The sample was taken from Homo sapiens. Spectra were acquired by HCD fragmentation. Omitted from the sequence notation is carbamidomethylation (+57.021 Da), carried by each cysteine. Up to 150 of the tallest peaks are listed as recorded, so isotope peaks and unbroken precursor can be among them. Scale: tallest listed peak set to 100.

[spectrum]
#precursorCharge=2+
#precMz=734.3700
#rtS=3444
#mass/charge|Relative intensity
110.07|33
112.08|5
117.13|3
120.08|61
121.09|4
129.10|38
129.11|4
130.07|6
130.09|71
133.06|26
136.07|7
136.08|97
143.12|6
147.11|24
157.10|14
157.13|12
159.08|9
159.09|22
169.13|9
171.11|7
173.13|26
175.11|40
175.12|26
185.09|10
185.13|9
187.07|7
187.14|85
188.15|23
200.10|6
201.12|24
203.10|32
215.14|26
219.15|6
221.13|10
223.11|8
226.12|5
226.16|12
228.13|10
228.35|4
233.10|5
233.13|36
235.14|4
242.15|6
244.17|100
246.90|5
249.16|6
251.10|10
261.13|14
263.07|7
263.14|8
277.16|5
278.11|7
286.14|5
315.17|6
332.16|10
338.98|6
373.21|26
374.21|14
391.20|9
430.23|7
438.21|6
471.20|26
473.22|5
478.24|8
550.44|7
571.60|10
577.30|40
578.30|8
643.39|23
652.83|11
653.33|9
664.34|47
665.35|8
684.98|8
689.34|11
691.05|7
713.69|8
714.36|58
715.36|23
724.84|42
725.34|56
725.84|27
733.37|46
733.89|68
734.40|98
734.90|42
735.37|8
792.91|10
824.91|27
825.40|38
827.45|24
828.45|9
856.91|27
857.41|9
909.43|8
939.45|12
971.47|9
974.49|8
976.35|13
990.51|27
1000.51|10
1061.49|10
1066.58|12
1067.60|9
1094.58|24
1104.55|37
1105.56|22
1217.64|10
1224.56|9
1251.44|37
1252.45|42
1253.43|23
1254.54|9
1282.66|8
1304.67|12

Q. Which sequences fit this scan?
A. YSINYLHFGEPK (0.99)

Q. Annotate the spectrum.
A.
147.11 → y1
244.17 → y2
373.21 → y3
430.23 → y4
577.30 → y5
714.36 → y6
827.45 → y7
990.51 → y8
1104.55 → y9
1217.64 → y10
1304.67 → y11
652.83 → y11(2+)
251.10 → b2
478.24 → b4
1224.56 → b10
129.10 → y1-18
130.09 → y1-17
226.16 → y2-18
233.10 → b2-18
223.11 → a2
315.17 → internal-SIN
391.20 → internal-INY
471.20 → internal-HFGE
110.07 → H immonium
120.08 → F immonium
136.08 → Y immonium
121.09 → F immonium isotope
374.21 → y3 isotope
653.33 → y11(2+) isotope
715.36 → y6 isotope
828.45 → y7 isotope
1105.56 → y9 isotope

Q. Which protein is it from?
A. Lysine-specific demethylase 4E (KDM4E, B2RXH2), residues 196 to 207; the same sequence is also encoded elsewhere (other genes: 4).